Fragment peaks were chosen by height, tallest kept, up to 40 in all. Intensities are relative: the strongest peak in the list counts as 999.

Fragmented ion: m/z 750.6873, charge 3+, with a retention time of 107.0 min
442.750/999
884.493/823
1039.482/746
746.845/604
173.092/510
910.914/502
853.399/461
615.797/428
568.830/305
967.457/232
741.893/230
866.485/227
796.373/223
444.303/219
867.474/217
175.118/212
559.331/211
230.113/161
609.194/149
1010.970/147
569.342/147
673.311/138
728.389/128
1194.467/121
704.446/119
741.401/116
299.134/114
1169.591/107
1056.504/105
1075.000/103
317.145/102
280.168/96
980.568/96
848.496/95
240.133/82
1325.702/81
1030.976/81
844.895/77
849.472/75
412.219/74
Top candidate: TAGSLDNVFDC[Carbamidomethyl]ADPLDDRLR
Assignment confidence: near certain, 99%
Mods: carbamidomethylation on C11
Matched intensity: 79%
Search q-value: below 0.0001
From protein: Acyl-CoA dehydrogenase (BATR1942_02810, A0ABM5LUK9)
Species: Bacillus atrophaeus
Observed mass: 2249.040 Da
Fragment annotation:
y1 +R	175.118
y3 +RL	444.303
y4 +D	559.331
y4(2+)	280.168
y7 +PLD	884.493
y7(2+)	442.750
y10(2+) +C[Carbamidomethyl]AD	615.797
y11(2+) +D	673.311
y12(2+) +F	746.845
y13(2+) +V	796.373
y14(2+) +N	853.399
y15(2+) +D	910.914
y16(2+) +L	967.457
y17(2+) +S	1010.970
y18(2+) +G	1039.482
y19(2+) +A	1075.000
b2 +TA	173.092
b3 +G	230.113
b4 +S	317.145
y7-18	866.485
y7-17	867.474
y18-17(2+)	1030.976
b4-18	299.134
b5-18	412.219

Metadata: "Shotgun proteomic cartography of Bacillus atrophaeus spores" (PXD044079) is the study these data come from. Organism of origin: Bacillus atrophaeus ATCC 9372. Sample details: strain: ATCC 9372; material: spores; extract: SDS-PAGE single band, trypsin digest. Proteolysis: trypsin. The mass spectrometer used for acquisition was Q Exactive HF.